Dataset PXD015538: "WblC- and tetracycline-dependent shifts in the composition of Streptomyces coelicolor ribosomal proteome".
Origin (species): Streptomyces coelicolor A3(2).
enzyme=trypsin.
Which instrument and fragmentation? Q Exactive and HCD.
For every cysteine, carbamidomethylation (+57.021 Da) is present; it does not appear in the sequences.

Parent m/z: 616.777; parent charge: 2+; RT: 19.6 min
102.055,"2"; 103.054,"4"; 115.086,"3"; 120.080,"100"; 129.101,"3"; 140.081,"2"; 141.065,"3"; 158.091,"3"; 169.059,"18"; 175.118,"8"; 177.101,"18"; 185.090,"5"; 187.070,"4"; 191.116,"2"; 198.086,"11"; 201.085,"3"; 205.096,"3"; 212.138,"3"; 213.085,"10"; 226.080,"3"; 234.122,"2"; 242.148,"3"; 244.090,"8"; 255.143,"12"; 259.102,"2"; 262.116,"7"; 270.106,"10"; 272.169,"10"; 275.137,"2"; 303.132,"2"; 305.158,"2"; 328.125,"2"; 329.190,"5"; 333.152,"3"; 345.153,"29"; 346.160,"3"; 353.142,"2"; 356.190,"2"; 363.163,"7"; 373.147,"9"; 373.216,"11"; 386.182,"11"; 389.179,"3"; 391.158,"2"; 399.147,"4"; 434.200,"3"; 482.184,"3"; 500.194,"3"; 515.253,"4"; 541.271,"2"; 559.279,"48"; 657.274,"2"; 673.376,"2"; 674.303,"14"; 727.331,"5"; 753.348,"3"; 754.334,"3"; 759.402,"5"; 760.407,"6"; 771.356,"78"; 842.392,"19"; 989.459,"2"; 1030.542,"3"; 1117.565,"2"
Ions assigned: y1 (175.118); y2 (272.169); y3 (373.216); y5 (559.279); y6 (674.303); y7 (771.356); y7^2 (386.182); y8 (842.392); y9 (989.459); b2 (187.070); b3 (244.090); b4 (391.158); y1-NH3 (158.091); y2-NH3 (255.143); y3-NH3 (356.190); y5-H2O (541.271); y6-NH3 (657.274); y7-H2O (753.348); y7-NH3 (754.334); b2-H2O (169.059); b3-H2O (226.080); b4-H2O (373.147); a1 (102.055); a4 (363.163); internal GF-CO (177.101); internal PD-CO (185.090); internal GF (205.096); internal PD (213.085); internal GGF (262.116); internal PDG (270.106); internal GGFA (333.152); internal PDGE (399.147); internal PDGET (500.194); imm F (120.080)
Possible identities:
- EGGFAPDGETPR, probability 99%
Mods: none
Formula: C52H77N15O20
Explained intensity: 78%
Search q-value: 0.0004
From protein: Small ribosomal subunit protein uS4 (rpsD, Q9KXP5)
Organism: Streptomyces coelicolor
Measured neutral mass: 1231.539 Da